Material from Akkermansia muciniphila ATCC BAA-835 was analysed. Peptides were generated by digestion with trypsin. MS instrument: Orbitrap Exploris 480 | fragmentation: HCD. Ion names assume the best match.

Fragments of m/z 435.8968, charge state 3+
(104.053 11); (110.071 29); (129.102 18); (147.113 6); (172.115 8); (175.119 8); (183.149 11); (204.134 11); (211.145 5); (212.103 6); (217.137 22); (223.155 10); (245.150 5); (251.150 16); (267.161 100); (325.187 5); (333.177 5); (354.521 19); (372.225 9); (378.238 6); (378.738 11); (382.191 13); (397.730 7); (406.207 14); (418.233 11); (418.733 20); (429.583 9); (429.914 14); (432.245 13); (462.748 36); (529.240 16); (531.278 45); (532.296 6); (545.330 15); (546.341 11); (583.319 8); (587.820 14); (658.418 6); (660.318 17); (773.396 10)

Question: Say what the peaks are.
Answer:
  104.05 M immonium
  110.07 H immonium
  175.12 y1
  217.14 a2
  223.16 LH-CO internal
  251.15 LH internal
  267.16 y4++
  354.52 y8+++
  382.19 b3
  406.21 y6++
  462.75 y7++
  529.24 HLYD internal
  531.28 y8++
  587.82 y9++

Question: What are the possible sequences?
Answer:
1. MLHLYDTRTR	0.99
Likely co-fragmented peptide: NPLIVEGK (2+), giving y1 147.11, y2 204.13, b2 212.10, b3 325.19, y3 333.18, y4 432.25, y5 545.33